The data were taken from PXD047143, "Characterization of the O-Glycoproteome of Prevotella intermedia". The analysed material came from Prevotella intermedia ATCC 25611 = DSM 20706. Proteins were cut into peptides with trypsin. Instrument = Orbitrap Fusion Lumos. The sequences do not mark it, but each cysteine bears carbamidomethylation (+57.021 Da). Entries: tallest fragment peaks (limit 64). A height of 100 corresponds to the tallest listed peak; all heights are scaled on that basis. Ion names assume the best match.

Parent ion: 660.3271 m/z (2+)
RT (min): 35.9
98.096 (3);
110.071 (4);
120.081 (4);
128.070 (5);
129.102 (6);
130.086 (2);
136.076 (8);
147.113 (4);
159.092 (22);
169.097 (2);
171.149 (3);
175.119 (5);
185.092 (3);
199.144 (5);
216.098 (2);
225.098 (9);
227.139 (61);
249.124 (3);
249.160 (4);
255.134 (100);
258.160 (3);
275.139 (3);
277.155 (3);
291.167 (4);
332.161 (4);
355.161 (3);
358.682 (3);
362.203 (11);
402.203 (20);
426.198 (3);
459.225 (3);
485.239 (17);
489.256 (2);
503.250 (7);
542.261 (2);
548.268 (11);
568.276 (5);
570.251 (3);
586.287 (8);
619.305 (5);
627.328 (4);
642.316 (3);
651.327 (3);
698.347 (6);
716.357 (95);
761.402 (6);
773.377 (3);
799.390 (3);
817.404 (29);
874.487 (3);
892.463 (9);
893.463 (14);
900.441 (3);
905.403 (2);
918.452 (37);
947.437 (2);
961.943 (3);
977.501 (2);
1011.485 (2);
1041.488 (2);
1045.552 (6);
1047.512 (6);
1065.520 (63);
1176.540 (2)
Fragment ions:
- 98.096: a1
- 120.081: immonium F
- 129.102: y1-H2O
- 130.086: y1-NH3
- 147.113: y1
- 169.097: PA internal
- 216.098: AGS internal
- 227.139: a2
- 249.124: FT internal
- 255.134: b2
- 291.167: y3
- 355.161: PAGE internal
- 358.682: y8^2+
- 362.203: y4
- 402.203: b3
- 426.198: PAGEA internal
- 485.239: b4-H2O
- 503.250: b4
- 548.268: y6
- 586.287: b5-H2O
- 619.305: y7
- 651.327: parent-H2O^2+
- 698.347: y8-H2O
- 716.357: y8
- 799.390: y9-H2O
- 817.404: y9
- 900.441: y10-H2O
- 918.452: y10
- 1011.485: b10-H2O
- 1047.512: y11-H2O
- 1065.520: y11
Candidate: [Delta:H(2)C(2)]-VEFTTPAGEAGSK 80%